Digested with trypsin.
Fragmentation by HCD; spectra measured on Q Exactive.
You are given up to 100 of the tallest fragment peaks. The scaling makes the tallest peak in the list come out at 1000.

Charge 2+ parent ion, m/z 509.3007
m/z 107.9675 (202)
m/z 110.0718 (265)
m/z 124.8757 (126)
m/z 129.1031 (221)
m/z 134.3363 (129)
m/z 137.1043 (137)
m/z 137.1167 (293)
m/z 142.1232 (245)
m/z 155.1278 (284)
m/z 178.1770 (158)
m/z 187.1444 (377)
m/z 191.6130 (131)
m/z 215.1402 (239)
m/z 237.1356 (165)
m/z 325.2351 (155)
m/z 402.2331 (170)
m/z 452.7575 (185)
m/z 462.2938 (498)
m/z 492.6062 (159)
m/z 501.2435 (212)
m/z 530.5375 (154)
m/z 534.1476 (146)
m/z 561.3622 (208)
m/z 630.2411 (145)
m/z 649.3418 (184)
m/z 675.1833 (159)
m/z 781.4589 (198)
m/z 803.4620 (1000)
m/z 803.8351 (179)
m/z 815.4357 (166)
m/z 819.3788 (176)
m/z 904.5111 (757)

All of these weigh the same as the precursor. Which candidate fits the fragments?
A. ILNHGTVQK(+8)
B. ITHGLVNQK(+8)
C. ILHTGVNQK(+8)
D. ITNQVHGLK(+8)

D - ITNQVHGLK(+8). Matched fragment ions of the b and y series: 3 for A, 6 for B, 3 for C and 9 for D.

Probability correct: 99%
Assignments:
| m/z | ion |
|---|---|
| 110.07 | H immonium |
| 137.12 | y1-H2O |
| 155.13 | y1 |
| 187.14 | a2 |
| 215.14 | b2 |
| 237.14 | internal VH |
| 325.24 | y3 |
| 402.23 | y7 2+ |
| 452.76 | y8 2+ |
| 462.29 | y4 |
| 561.36 | y5 |
| 803.46 | y7 |
| 904.51 | y8 |